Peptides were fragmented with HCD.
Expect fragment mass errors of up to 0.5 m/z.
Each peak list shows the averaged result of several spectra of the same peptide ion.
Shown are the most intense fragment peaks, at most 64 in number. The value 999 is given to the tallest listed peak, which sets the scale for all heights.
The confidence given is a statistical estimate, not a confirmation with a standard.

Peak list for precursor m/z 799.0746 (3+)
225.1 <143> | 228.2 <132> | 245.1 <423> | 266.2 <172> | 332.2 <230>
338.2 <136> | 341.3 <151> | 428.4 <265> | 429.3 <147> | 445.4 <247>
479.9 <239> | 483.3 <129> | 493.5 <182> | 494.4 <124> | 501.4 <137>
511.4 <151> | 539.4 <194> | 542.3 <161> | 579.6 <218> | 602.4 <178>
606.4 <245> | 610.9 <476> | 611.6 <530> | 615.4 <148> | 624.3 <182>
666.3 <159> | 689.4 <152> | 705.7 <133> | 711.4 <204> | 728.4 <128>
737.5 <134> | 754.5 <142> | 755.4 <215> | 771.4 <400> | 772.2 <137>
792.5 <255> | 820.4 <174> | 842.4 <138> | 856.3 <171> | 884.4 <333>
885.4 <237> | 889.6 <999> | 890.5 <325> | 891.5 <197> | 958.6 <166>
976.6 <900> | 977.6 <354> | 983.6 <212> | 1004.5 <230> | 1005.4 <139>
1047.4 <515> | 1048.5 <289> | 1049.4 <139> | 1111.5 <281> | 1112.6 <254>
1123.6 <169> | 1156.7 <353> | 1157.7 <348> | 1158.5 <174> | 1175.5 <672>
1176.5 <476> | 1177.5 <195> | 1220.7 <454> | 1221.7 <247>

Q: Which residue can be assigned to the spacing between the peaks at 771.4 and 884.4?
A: Gap 113.0: leucine or isoleucine (L/I), residue mass 113.1.

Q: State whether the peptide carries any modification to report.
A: Yes: oxidation on M4, oxidation on M12 and a heavy SILAC label on L17.

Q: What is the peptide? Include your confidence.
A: GNDM(ox)ISHLYQPM(ox)SPSVL(+6)NLIK
Confidence in the match: 0.99

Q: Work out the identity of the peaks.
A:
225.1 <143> [none] | 228.2 <132> [none] | 245.1 <423> [none] | 266.2 <172> [none] | 332.2 <230> [none]
338.2 <136> [none] | 341.3 <151> [none] | 428.4 <265> [none] | 429.3 <147> [none] | 445.4 <247> [y8++]
479.9 <239> [none] | 483.3 <129> [none] | 493.5 <182> [none] | 494.4 <124> [none] | 501.4 <137> [none]
511.4 <151> [none] | 539.4 <194> [none] | 542.3 <161> [none] | 579.6 <218> [none] | 602.4 <178> [none]
606.4 <245> [y5] | 610.9 <476> [y11++] | 611.6 <530> [none] | 615.4 <148> [none] | 624.3 <182> [none]
666.3 <159> [none] | 689.4 <152> [none] | 705.7 <133> [none] | 711.4 <204> [none] | 728.4 <128> [none]
737.5 <134> [none] | 754.5 <142> [none] | 755.4 <215> [none] | 771.4 <400> [b7] | 772.2 <137> [b7 iso1]
792.5 <255> [y7] | 820.4 <174> [none] | 842.4 <138> [none] | 856.3 <171> [none] | 884.4 <333> [b8]
885.4 <237> [b8 iso1] | 889.6 <999> [y8] | 890.5 <325> [y8 iso1] | 891.5 <197> [none] | 958.6 <166> [y9-H2O]
976.6 <900> [y9] | 977.6 <354> [y9 iso1] | 983.6 <212> [none] | 1004.5 <230> [none] | 1005.4 <139> [none]
1047.4 <515> [b9] | 1048.5 <289> [b9 iso1] | 1049.4 <139> [none] | 1111.5 <281> [none] | 1112.6 <254> [none]
1123.6 <169> [y10] | 1156.7 <353> [none] | 1157.7 <348> [none] | 1158.5 <174> [none] | 1175.5 <672> [b10]
1176.5 <476> [b10 iso1] | 1177.5 <195> [none] | 1220.7 <454> [y11] | 1221.7 <247> [y11 iso1]

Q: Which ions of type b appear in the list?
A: b7, b8, b9 and b10.